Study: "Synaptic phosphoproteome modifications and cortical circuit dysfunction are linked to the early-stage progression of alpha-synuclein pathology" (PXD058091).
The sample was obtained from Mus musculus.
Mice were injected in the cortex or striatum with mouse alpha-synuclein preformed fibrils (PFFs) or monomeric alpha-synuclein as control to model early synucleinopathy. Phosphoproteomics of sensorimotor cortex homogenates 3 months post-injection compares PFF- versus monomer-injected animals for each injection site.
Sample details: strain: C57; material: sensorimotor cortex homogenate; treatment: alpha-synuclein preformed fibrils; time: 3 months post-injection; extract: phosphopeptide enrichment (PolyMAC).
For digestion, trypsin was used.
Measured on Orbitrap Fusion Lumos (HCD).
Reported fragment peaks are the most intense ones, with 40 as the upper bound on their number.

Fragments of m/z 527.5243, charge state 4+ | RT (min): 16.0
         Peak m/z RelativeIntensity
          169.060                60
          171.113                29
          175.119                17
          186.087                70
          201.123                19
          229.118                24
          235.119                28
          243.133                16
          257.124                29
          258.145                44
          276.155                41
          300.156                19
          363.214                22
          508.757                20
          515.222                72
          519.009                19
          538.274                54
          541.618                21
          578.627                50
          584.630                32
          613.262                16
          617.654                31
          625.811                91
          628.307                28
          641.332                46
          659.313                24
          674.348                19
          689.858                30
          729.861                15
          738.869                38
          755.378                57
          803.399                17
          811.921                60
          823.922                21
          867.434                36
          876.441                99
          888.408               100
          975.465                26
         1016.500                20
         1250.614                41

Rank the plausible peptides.
GQAVELMKPHKPDREDEK, fairly high

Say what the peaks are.
m/z 276.155: y2
m/z 888.408: y7
m/z 1016.500: y8
m/z 508.757: y8++
m/z 1250.614: y10
m/z 625.811: y10++
m/z 689.858: y11++
m/z 755.378: y12++
m/z 811.921: y13++
m/z 541.618: y13+++
m/z 876.441: y14++
m/z 584.630: y14+++
m/z 617.654: y15+++
m/z 641.332: y16+++
m/z 186.087: b2
m/z 257.124: b3
m/z 258.145: y2-H2O
m/z 867.434: y14-H2O++
m/z 169.060: b2-NH3
m/z 171.113: int AV
m/z 201.123: int VE-CO
m/z 229.118: int VE
m/z 235.119: int PH
m/z 243.133: int EL
m/z 300.156: int AVE
m/z 363.214: int KPH
m/z 613.262: int PDRED

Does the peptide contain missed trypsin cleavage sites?
Yes; the enzyme missed 1, after R14.

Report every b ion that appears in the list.
b2 and b3.